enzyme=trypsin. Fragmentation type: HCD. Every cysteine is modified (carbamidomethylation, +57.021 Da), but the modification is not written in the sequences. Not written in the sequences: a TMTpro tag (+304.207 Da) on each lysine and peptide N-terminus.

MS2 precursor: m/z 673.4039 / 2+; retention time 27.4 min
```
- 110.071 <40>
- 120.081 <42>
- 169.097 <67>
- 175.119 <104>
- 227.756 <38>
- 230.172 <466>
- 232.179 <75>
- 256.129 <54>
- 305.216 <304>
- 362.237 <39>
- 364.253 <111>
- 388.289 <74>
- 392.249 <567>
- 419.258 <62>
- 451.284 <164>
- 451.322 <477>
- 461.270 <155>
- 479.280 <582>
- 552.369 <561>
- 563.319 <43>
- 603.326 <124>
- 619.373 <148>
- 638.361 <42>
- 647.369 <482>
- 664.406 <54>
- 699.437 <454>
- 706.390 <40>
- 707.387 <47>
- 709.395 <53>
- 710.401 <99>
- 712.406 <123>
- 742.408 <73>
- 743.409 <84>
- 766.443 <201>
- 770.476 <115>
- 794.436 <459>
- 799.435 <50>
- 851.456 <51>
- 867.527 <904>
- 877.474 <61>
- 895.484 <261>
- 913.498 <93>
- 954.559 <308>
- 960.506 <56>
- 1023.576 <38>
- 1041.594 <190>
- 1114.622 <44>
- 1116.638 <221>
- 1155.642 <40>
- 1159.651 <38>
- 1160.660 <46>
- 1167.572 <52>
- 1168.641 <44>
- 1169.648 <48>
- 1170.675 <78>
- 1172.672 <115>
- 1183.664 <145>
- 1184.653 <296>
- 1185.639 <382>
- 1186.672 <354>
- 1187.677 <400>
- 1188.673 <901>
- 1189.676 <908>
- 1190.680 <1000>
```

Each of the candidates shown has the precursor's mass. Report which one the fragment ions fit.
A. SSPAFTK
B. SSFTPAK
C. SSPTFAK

Option A: SSPAFTK. b and y ions matched: 11 for A, 6 for B and 7 for C.

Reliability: high
Marked peaks:
m/z 120.081: Imm-F
m/z 169.097: int PA
m/z 256.129: int SPA
m/z 305.216: whole tag
m/z 364.253: a1
m/z 392.249: b1
m/z 451.284: a2
m/z 451.322: y1
m/z 461.270: b2-H2O
m/z 479.280: b2
m/z 552.369: y2
m/z 619.373: a4
m/z 647.369: b4
m/z 664.406: precursor-H2O++
m/z 699.437: y3
m/z 766.443: a5
m/z 770.476: y4
m/z 794.436: b5
m/z 867.527: y5
m/z 877.474: b6-H2O
m/z 895.484: b6
m/z 954.559: y6